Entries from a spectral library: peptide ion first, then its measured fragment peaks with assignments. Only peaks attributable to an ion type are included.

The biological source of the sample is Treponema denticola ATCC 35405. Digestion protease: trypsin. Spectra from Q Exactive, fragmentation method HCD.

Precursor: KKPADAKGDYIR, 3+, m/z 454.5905
129.102 100 b2^2
136.076 12 Imm-Y
141.102 17 internal PA-28
158.093 7 y1-17
159.077 2 internal AD-28
169.098 10 internal PA
175.119 24 y1
187.072 2 internal AD
200.140 4 internal AK
226.157 2 internal KP
240.172 3 b2-17
257.197 4 b2
271.178 3 y2-17
284.125 24 internal PAD
288.205 2 y2
336.120 4 internal GDY
355.162 8 internal PADA
367.695 3 y6-17^2
372.191 2 internal DAKG
376.210 6 y6^2
411.729 7 y7^2
434.241 2 y3-17
451.267 22 y3
469.244 5 y8^2
504.763 4 y9^2
553.294 8 y10^2
566.295 5 y4
606.295 2 y5-17
623.316 43 y5
751.412 11 y6
822.448 15 y7
937.476 9 y8
1008.519 8 y9
1105.578 3 y10
How sure: 99%

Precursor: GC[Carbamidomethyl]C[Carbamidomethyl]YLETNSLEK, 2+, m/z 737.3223
129.102 100 y1-18
130.087 16 y1-17
133.043 66 Imm-C(cam)
136.076 61 Imm-Y
147.113 26 y1
190.065 12 a2
218.060 36 b2
258.145 17 y2-18
276.155 14 y2
285.119 7 internal TNS-18
303.129 9 internal TNS
315.167 4 internal NSL
330.166 7 internal SLE
378.091 18 b3
389.241 11 y3
432.177 6 internal ETNS
437.186 11 internal C[Carbamidomethyl]YL
458.265 11 y4-18
476.273 17 y4
573.289 5 y5-17
590.316 14 y5
691.364 25 y6
802.396 10 y7-18
820.406 28 y7
933.490 27 y8
1096.553 11 y9
1256.588 6 y10
How sure: 99%